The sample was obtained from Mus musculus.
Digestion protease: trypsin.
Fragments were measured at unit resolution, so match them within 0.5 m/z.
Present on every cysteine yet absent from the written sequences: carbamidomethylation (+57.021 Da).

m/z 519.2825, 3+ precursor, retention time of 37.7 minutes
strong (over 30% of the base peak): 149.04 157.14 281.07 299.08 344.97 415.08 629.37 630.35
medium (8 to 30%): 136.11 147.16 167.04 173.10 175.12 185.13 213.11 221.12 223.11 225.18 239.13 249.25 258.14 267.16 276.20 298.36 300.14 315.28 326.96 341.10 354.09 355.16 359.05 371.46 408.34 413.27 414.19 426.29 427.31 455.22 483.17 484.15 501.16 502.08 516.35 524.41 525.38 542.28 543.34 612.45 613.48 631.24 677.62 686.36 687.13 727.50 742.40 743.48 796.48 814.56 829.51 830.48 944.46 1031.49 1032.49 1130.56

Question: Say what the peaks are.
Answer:
147.16 y1
276.20 y2
413.27 y3
542.28 y4
629.37 y5
315.28 y5++
742.40 y6
829.51 y7
415.08 y7++
944.46 y8
1031.49 y9
516.35 y9++
344.97 y9+++
1130.56 y10
686.36 y12++
185.13 b2
426.29 b4
525.38 b5
612.45 b6
727.50 b7
814.56 b8
258.14 y2-H2O
796.48 b8-H2O
157.14 a2
414.19 y3 iso1
630.35 y5 iso1
743.48 y6 iso1
830.48 y7 iso1
1032.49 y9 iso1

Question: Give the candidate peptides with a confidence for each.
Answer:
* ALKLVSDSLSEHEK (0.99)

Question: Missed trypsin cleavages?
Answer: The chain stayed uncut after K3, which makes 1.

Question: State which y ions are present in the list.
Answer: y1, y2, y3, y4, y5, y6, y7, y8, y9, y10 and y12.

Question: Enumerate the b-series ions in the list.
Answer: b2, b4, b5, b6, b7 and b8.

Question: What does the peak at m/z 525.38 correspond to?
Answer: The peak at m/z 525.38 belongs to b5, i.e. the first 5 residues (ALKLV), charge 1+.